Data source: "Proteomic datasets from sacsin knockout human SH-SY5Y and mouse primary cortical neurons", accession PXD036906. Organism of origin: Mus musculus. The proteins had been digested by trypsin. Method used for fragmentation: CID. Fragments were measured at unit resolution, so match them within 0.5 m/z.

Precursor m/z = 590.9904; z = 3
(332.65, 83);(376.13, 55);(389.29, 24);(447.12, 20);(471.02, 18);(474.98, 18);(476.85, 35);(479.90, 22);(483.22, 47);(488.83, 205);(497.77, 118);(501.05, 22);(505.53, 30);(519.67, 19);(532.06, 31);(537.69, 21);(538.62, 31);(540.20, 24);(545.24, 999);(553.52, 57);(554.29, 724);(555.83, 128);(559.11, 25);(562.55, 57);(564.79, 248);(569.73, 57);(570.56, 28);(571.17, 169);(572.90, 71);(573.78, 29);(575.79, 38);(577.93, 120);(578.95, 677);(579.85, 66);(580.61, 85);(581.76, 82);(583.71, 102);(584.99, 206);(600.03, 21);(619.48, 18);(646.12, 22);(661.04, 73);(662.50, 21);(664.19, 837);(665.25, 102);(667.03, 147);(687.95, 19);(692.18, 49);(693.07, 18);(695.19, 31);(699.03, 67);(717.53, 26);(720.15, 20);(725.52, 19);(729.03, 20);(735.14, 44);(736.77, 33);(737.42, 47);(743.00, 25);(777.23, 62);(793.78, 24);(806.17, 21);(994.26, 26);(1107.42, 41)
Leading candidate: (+229.16)-TIGSFASTLPTYQR (0.90)
Modified residues: a TMT 6/10/11-plex tag on the N-terminus; Formula: C77[13C]4H128N19[15N]O24; Precursor mass error: -1.2 ppm; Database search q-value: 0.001; Observed mass: 1769.949 Da; Order not fixed by the main ion series: T1-T8, P10-R14
Fragment annotation:
mz,ion
332.65,y5++
488.83,b8-H2O++
497.77,b8++
545.24,b9-H2O++
554.29,b9++
583.71,y10-H2O++ or y10-NH3++
584.99,prec-H2O+++
664.19,y5 or y12++